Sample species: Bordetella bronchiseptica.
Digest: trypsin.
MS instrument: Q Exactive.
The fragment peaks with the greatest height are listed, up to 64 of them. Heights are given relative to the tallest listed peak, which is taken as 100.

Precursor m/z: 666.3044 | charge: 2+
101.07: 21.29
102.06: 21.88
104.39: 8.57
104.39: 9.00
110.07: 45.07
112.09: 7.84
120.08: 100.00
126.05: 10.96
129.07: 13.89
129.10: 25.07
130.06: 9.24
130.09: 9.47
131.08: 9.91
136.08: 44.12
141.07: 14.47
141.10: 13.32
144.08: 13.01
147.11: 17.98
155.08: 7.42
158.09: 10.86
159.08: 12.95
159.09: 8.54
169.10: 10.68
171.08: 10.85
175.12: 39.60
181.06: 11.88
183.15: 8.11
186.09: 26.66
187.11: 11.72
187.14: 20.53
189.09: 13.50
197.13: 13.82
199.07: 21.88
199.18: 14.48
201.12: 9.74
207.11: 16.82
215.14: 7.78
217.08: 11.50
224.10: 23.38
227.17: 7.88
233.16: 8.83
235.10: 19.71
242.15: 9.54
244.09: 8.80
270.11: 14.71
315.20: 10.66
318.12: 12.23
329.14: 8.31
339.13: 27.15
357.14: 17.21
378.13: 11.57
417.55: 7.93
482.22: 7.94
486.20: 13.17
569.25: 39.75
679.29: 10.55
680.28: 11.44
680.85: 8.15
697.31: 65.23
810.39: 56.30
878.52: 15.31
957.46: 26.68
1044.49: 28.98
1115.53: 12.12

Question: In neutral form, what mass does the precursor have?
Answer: Applying (m/z − 1.00728) × 2 yields 1330.594 Da.

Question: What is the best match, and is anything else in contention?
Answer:
1. ESASFIQSFC(+57.02)R | secure, 99%

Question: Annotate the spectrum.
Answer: 101.07 = Q immonium | 102.06 = a(1) | 112.09 = R-NH3 immonium | 120.08 = F immonium | 131.08 = int. SA-CO | 141.07 = int. SA-H2O | 158.09 = y(1)-NH3 | 159.08 = int. SA | 175.12 = y(1) | 189.09 = a(2) | 199.07 = b(2)-H2O | 217.08 = b(2) | 242.15 = int. IQ | 270.11 = b(3)-H2O | 318.12 = y(2)-NH3 | 357.14 = b(4)-H2O | 482.22 = y(3) | 569.25 = y(4) | 679.29 = y(5)-H2O | 680.28 = y(5)-NH3 | 697.31 = y(5) | 810.39 = y(6) | 957.46 = y(7) | 1044.49 = y(8) | 1115.53 = y(9)

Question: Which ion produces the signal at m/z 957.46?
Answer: m/z 957.46 is identified as y(7), representing the last 7 residues (FIQSFCR), charge 1+.

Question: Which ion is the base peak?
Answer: Peak m/z 120.08 -> F immonium: the immonium ion of phenylalanine.

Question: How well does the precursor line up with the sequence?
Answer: -2.5 ppm, based on a calculated m/z of 666.3061.